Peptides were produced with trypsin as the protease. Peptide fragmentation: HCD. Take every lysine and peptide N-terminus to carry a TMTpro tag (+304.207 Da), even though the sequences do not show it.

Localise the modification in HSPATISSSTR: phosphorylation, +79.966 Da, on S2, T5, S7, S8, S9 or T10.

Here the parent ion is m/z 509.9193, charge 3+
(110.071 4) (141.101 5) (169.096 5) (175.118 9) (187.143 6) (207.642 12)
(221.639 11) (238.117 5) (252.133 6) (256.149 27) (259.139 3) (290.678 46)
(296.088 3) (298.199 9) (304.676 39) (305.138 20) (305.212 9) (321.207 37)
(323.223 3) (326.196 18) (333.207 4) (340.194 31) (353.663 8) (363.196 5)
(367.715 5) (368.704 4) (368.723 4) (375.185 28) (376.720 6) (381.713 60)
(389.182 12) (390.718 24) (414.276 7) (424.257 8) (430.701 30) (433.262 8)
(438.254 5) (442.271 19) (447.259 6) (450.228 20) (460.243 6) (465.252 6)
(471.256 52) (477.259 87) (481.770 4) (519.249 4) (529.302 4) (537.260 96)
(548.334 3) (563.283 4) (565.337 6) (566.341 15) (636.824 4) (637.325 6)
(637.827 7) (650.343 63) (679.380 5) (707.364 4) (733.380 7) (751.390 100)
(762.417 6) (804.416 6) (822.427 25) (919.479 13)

Putting the modification on S2 matches b2++ at 305.138, y7 at 751.390 and y8 at 822.427; putting it on T5 does not. Take y5 at 537.260, y6 at 650.343 and y7 at 751.390: this evidence fits S2 and not S7. The assignment to S2 agrees with y5 at 537.260, y6 at 650.343 and y7 at 751.390, while the assignment to S8 does not. The site is S2, and the peptide is written HS[+79.9663]PATISSSTR.

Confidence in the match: 0.99
Fragment matches:
imm. H	110.071
internal-PA-CO	141.101
internal-PA	169.096
y1	175.118
b1++	221.639
b2-H3PO4++	256.149
y2-NH3	259.139
b3-H3PO4++	304.676
b2++	305.138
cleaved tag	305.212
b4-H3PO4++	340.194
b3++	353.663
y3	363.196
internal-ISSS	375.185
b4++	389.182
b5-H3PO4++	390.718
a1	414.276
b5-H2O++	430.701
b1	442.271
b6-H3PO4++	447.259
y4	450.228
y9++	460.243
prec-H3PO4+++	477.259
y5-H2O	519.249
y5	537.260
y6	650.343
b4-H3PO4	679.380
y7-H2O	733.380
y7	751.390
y8-H2O	804.416
y8	822.427
y9	919.479